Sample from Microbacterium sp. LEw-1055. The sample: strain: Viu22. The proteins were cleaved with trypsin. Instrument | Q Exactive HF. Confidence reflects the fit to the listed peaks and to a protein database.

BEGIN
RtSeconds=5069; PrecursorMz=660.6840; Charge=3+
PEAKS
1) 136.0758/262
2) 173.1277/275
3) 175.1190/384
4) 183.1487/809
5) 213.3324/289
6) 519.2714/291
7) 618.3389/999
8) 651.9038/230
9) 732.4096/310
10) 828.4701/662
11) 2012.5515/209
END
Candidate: LREIYGFEGSPIVVNMR
Conf.: 0.90
Mods: none; Error: +0.2 ppm; Matched intensity: 62%; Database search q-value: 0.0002; Observed mass: 1979.030 Da
Fragment assignments: 136.0758 = immonium Y, 175.1190 = y(1), 519.2714 = y(4), 618.3389 = y(5), 732.4096 = b(6), 828.4701 = y(7)